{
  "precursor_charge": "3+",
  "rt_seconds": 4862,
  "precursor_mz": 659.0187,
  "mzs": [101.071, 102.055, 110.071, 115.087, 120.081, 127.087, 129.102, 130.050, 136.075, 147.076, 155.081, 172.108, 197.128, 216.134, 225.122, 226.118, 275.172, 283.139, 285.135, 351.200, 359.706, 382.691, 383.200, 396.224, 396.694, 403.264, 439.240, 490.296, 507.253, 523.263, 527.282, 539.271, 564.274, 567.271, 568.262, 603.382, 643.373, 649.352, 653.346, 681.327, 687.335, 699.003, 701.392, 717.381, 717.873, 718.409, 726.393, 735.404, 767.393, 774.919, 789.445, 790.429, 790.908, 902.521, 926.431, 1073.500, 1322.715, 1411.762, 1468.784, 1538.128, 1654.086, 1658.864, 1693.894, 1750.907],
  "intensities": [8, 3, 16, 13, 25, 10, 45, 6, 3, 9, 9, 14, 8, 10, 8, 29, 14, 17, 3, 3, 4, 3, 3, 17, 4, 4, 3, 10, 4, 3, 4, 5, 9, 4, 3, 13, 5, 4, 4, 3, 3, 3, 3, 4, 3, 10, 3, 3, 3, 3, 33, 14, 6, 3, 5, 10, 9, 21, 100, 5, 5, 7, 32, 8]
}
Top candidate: (pyro)-QLGPQGPQHFIADLSKKQ
Confidence in the match: 99%
Alternatives: n/a
Modifications: cyclisation to pyroglutamate on the N-terminus
Molecular formula: C89H139N25O26
Monoisotopic mass: 1974.0323 Da
Mass error: +1.0 ppm
Explained intensity: 71%
Backbone bonds with an ion: 13 of 17
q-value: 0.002
Protein: Gastrin (Gast, P48757)
Taxon: Mus musculus
Precursor neutral mass: 1974.034 Da
What each peak is:
1468.784  y13
789.445  y7
1693.894  y15
226.118  PQ internal
120.081  imm F
1411.762  y12
283.139  GPQ internal
396.224  LGPQ internal
110.071  imm H
275.172  y2
603.382  y5
216.134  SK internal
490.296  y4
718.409  y6
127.087  GP-CO internal
1073.500  b10
564.274  b6
147.076  y1
155.081  GP internal
197.128  a2
1750.907  y16
101.071  imm Q
225.122  b2
130.050  y1-NH3
926.431  b9
359.706  y6^2+
649.352  y11-NH3^2+
507.253  b5
653.346  parent-NH3^3+
403.264  y3
902.521  y8
285.135  HF internal
726.393  y13-NH3^2+
351.200  y6-NH3^2+

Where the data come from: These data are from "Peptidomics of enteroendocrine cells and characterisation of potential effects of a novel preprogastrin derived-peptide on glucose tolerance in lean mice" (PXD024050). In terms of species, the sample is from Mus musculus. No protease was added before measurement. The instrument used was Q Exactive.